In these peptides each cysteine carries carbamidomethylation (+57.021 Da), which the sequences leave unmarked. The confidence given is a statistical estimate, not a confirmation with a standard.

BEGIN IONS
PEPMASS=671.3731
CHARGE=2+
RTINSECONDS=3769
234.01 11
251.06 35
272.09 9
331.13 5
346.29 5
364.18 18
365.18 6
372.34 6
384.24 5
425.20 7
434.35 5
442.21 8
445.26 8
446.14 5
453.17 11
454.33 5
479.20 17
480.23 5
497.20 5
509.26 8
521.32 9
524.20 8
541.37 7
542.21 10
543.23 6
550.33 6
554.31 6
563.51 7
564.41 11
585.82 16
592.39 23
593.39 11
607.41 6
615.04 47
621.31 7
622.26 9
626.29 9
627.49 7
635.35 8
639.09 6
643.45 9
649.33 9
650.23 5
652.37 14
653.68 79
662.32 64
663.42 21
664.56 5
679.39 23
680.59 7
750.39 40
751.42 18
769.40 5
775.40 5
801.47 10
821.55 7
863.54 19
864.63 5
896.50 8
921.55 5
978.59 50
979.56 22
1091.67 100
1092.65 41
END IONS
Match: IHLDIAGTSVTSK
Match confidence: very high
Molecular formula: C58H100N16O20; Monoisotopic mass: 1340.7300 Da; Precursor error: +1.2 ppm; Matched intensity: 61%; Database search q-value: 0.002; Source protein: Probable cytosol aminopeptidase (pepA, A0A7V9Z7X7); Location: 460-472; Cleavage: one end was not made by the enzyme
Identified fragments:
b2: 251.06
b3-H2O: 346.29
b3: 364.18
b3+i: 365.18
y4: 434.35
b4: 479.20
b4+i: 480.23
y5: 521.32
a5: 564.41
b5: 592.39
b5+i: 593.39
y12²⁺: 615.04
y6: 622.26
precursor-H2O²⁺: 662.32
y7: 679.39
y8: 750.39
y8+i: 751.42
b8: 821.55
y9: 863.54
y9+i: 864.63
y10: 978.59
y10+i: 979.56
y11: 1091.67
y11+i: 1092.65

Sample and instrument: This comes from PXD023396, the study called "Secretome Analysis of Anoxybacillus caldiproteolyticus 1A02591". The sample material stems from Thermaerobacillus caldiproteolyticus. Conditions of this sample: strain: 1A02591; material: culture supernatant (secretome); medium: casein medium (0.3% casein, 0.2% yeast extract, artificial seawater, pH 7.5); time: 12 h growth at 55°C; extract: TCA/acetone precipitated proteins, trypsin digest; genome: JAEILW000000000. Digestion: trypsin. MS instrument: LTQ Orbitrap Elite | fragmentation: CID. Fragment tolerance: 0.5 m/z.